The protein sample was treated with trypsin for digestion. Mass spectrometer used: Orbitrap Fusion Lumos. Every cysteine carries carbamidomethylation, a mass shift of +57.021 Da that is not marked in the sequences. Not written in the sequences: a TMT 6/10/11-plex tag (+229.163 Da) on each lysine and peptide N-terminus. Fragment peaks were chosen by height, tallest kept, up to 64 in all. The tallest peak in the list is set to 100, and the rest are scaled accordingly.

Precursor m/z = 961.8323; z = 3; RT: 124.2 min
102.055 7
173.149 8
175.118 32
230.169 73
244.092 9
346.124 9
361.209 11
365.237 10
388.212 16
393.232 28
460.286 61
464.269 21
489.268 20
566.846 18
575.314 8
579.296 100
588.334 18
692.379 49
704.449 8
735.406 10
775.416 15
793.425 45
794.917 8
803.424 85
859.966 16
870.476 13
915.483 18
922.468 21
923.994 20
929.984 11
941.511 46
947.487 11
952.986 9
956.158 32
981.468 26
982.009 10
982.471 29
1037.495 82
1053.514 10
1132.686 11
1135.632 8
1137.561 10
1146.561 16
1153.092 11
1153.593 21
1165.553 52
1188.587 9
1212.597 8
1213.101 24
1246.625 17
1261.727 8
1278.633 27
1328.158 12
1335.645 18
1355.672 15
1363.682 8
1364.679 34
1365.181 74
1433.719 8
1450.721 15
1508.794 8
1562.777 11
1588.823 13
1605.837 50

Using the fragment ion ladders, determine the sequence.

Converting the precursor at m/z 961.8323 (3+) to neutral mass gives 2882.475 Da.

In the y series, reading runs from the C-terminus and begins at water plus a proton (19.018):
y1 175.118: +156.100 = R
y? 460.286: +285.168 = a gap, left open
y? 575.314: +115.028 = D
y? 1132.686: +557.372 = a gap, left open
y? 1261.727: +129.041 = E
y? 1508.794: +247.067 = a gap (could be C(+57.02) + S, in either order)
y? 1605.837: +97.043 = P
MH+ - last y ion: 1277.65 = a gap, left open

With a proton (1.007) as the starting point, the b ladder from the N-terminus reads:
b1 393.232: +392.225 = Y with the terminal +229.16
b2 464.269: +71.037 = A
b3 579.296: +115.027 = D
b4 692.379: +113.083 = L/I
b5 793.425: +101.046 = T
b6 922.468: +129.043 = E
b7 1037.495: +115.027 = D
b8 1165.553: +128.058 = Q
b9 1278.633: +113.080 = L/I

Partial sequence: YADLTEDQLP[gap 247.067]E[gap 557.372]D[gap 285.168]R. L = Leu or Ile.

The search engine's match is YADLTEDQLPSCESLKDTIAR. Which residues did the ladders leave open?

SC[+57.0215] accounts for the 247.067 gap (calc. 247.063).
SLK[+229.1629] accounts for the 557.372 gap (calc. 557.374).
TIA accounts for the 285.168 gap (calc. 285.169).
Whole peptide: calculated 2882.474 Da, measured 2882.475.

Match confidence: confident, 99%
Peaks accounted for:
102.055,immonium E
175.118,y1
230.169,tag ion
244.092,internal DQ
346.124,internal TED
365.237,a1
393.232,b1
460.286,y4
464.269,b2
566.846,y8++
575.314,y5
579.296,b3
692.379,b4
775.416,b5-H2O
793.425,b5
794.917,y12-NH3++
803.424,y12++
859.966,y13++
915.483,y14-NH3++
922.468,b6
923.994,y14++
956.158,prec-NH3+++
1037.495,b7
1132.686,y8
1137.561,a8
1153.092,y18++
1153.593,y18++ 13C
1165.553,b8
1212.597,b17++
1261.727,y9
1278.633,b9
1508.794,y11
1588.823,y12-NH3
1605.837,y12